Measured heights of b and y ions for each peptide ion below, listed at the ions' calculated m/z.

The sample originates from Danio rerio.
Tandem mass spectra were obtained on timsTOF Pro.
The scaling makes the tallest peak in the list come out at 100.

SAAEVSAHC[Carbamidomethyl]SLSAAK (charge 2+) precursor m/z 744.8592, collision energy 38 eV
218.150 19 y2
230.114 18 b3
289.187 23 y3
359.156 41 b4
376.219 36 y4
458.225 39 b5
489.303 25 y5
545.257 27 b6
576.335 63 y6
616.294 9 b7
736.366 100 y7
753.353 26 b8
873.425 73 y8
913.383 10 b9
944.462 24 y9
1000.415 14 b10
1031.494 40 y10
1113.499 18 b11
1130.562 13 y11
1200.531 14 b12
1259.605 12 y12
1271.568 23 b13
1330.642 16 y13
1342.606 6 b14

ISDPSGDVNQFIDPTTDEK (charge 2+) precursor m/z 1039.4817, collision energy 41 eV
316.150 56 b3
391.182 50 y3
492.230 43 y4
500.235 98 b5
557.257 67 b6
593.278 48 y5
672.284 22 b7
690.330 100 y6
771.352 65 b8
805.357 78 y7
885.395 48 b9
918.441 67 y8
1013.453 57 b10
1160.522 20 b11
1193.568 17 y10
1273.606 39 b12
1388.633 37 b13

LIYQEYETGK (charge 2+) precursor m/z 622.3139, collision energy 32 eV
204.134 25 y2
227.175 55 b2
305.182 81 y3
390.239 7 b3
434.225 52 y4
518.297 7 b4
597.288 74 y5
647.340 6 b5
726.330 89 y6
810.403 6 b6
854.389 50 y7
1017.452 100 y8
1130.536 8 y9

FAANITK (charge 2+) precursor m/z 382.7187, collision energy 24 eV
219.113 10 b2
248.160 40 y2
290.150 18 b3
361.245 50 y3
404.193 23 b4
475.287 48 y4
546.325 100 y5
617.362 93 y6
618.325 5 b6

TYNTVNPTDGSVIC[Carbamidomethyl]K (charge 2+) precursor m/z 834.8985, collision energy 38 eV
265.118 41 b2
307.143 32 y2
379.161 70 b3
420.228 71 y3
480.209 94 b4
519.296 79 y4
579.277 62 b5
606.328 36 y5
663.349 33 y6
693.320 48 b6
778.376 48 y7
790.373 55 b7
879.424 62 y8
891.421 58 b8
976.477 30 y9
1090.520 38 y10
1189.588 100 y11
1249.570 59 b12

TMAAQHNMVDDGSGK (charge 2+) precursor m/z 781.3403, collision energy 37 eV
233.095 60 b2
291.166 86 y3
304.133 40 b3
348.188 100 y4
375.170 64 b4
463.215 83 y5
503.228 55 b5
578.242 22 y6
640.287 58 b6
677.310 12 y7
754.330 29 b7
808.351 81 y8
885.371 13 b8
922.393 11 y9
984.439 30 b9
1059.452 48 y10
1187.511 11 y11
1258.548 42 y12
1329.585 13 y13
1358.546 12 b13